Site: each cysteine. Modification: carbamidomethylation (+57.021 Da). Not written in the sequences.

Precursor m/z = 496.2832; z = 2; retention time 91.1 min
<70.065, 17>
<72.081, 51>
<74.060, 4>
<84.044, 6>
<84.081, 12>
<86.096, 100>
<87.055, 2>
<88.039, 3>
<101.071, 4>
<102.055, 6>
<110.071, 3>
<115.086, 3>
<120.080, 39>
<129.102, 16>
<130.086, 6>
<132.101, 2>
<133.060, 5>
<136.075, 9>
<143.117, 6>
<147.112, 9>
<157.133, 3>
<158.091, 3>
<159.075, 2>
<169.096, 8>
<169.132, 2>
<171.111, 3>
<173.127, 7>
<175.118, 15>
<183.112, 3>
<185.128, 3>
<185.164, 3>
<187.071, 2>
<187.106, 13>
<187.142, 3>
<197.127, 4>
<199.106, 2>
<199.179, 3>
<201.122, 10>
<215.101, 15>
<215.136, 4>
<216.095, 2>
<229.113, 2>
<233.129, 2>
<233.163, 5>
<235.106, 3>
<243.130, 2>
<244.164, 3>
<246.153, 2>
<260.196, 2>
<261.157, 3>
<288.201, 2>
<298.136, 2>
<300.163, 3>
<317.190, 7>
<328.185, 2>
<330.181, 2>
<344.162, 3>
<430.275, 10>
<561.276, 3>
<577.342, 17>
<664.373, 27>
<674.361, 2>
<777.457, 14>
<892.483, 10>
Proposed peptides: {"VDLSFIAAR": "firm"}
Molecular formula: C45H74N12O13
Mass error: +2.0 ppm
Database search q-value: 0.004
Observed mass: 990.552 Da
Specificity: one end was not made by the enzyme
Order taken from the database: none
Annotation:
<70.065, 17> = unassigned
<72.081, 51> = immonium V
<74.060, 4> = unassigned
<84.044, 6> = unassigned
<84.081, 12> = unassigned
<86.096, 100> = immonium L/I
<87.055, 2> = unassigned
<88.039, 3> = immonium D
<101.071, 4> = unassigned
<102.055, 6> = unassigned
<110.071, 3> = unassigned
<115.086, 3> = unassigned
<120.080, 39> = immonium F
<129.102, 16> = unassigned
<130.086, 6> = unassigned
<132.101, 2> = unassigned
<133.060, 5> = unassigned
<136.075, 9> = unassigned
<143.117, 6> = unassigned
<147.112, 9> = unassigned
<157.133, 3> = internal-IA-CO
<158.091, 3> = y1-NH3
<159.075, 2> = unassigned
<169.096, 8> = unassigned
<169.132, 2> = unassigned
<171.111, 3> = unassigned
<173.127, 7> = internal-LS-CO
<175.118, 15> = y1
<183.112, 3> = internal-LS-H2O
<185.128, 3> = internal-IA
<185.164, 3> = unassigned
<187.071, 2> = unassigned
<187.106, 13> = a2
<187.142, 3> = unassigned
<197.127, 4> = unassigned
<199.106, 2> = unassigned
<199.179, 3> = unassigned
<201.122, 10> = internal-LS
<215.101, 15> = b2
<215.136, 4> = unassigned
<216.095, 2> = unassigned
<229.113, 2> = unassigned
<233.129, 2> = unassigned
<233.163, 5> = internal-FI-CO
<235.106, 3> = internal-SF
<243.130, 2> = unassigned
<244.164, 3> = unassigned
<246.153, 2> = y2
<260.196, 2> = unassigned
<261.157, 3> = internal-FI
<288.201, 2> = unassigned
<298.136, 2> = unassigned
<300.163, 3> = y3-NH3
<317.190, 7> = y3
<328.185, 2> = b3
<330.181, 2> = unassigned
<344.162, 3> = unassigned
<430.275, 10> = y4
<561.276, 3> = unassigned
<577.342, 17> = y5
<664.373, 27> = y6
<674.361, 2> = unassigned
<777.457, 14> = y7
<892.483, 10> = y8

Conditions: Digestion was done with trypsin. How were the spectra acquired? On Q Exactive Plus, using HCD.